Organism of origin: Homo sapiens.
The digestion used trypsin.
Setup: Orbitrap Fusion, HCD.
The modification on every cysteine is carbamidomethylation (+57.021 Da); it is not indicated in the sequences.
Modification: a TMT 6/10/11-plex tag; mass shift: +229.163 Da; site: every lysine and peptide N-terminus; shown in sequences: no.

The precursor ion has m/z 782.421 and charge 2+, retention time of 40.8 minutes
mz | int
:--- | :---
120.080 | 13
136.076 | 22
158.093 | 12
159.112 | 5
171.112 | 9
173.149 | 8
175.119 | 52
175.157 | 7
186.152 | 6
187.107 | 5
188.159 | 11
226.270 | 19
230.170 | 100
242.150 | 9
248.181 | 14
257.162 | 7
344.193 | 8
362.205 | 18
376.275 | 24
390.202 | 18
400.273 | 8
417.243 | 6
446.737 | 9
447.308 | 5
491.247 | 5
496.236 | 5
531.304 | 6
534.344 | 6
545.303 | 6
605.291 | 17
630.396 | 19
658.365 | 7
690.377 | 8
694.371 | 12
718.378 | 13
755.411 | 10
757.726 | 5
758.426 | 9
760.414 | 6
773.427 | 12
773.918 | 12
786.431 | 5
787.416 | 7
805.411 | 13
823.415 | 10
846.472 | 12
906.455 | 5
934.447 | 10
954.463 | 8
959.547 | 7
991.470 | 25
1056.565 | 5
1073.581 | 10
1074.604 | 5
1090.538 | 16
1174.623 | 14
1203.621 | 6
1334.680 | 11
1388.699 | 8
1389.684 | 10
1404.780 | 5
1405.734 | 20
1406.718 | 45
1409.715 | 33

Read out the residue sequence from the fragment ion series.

The precursor appears at m/z 782.421 with charge 2+; its neutral mass is 1562.827 Da.

The y-ion series, read from the C-terminus, with a start of 19.018 (water plus a proton):
y1 175.119: +156.101 = R
y(n) 630.396: +455.277 = unidentified residues
y(n) 846.472: +216.076 = possibly D + T, or E + S (order not shown)
y(n) 959.547: +113.075 = L/I
y(n) 1073.581: +114.034 = N
y(n) 1174.623: +101.042 = T
From the end of the y ladder to the whole peptide (MH+): 389.21 = C(+57.02) with the terminal +229.16

b series (read from the N-terminus; start 1.007, a proton):
b1 390.202: +389.195 = C(+57.02) with the terminal +229.16
b2 491.247: +101.045 = T
b3 605.291: +114.044 = N
b4 718.378: +113.087 = L/I
b5 805.411: +87.033 = S
b6 934.447: +129.036 = E
b7 991.470: +57.023 = G
b8 1090.538: +99.068 = V
b9 1203.621: +113.083 = L/I
The whole peptide (MH+ - H2O) lies 342.20 above the last b ion, matching unidentified residues

Given the precursor mass, the b ion at 1203.621 and the y ion at 175.119 break bonds that are 186.10 apart: possibly S + V (order not shown)

Combined: CTNLSEGVL[186.10 Da]R. These steps give only the mass of each gap. Mass does not tell L from I, so L stands for either.

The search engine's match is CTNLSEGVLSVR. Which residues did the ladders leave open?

- SV: calculated 186.100, observed 186.10
Calculated mass 1562.829 Da; observed 1562.827 Da.

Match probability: 0.99
Annotation: 175.119 is y1+, 630.396 is y6+, 846.472 is y8+, 959.547 is y9+, 1073.581 is y10+, 1174.623 is y11+, 390.202 is b1+, 491.247 is b2+, 605.291 is b3+, 718.378 is b4+, 805.411 is b5+, 934.447 is b6+, 991.470 is b7+, 1090.538 is b8+, 1203.621 is b9+, 158.093 is y1-NH3+, 257.162 is y2-NH3+, 344.193 is y3-NH3+, 1056.565 is y10-NH3+, 362.205 is a1+, 690.377 is a4+, 906.455 is a6+, 773.427 is precursor-H2O++, 773.918 is precursor-NH3++, 230.170 is whole tag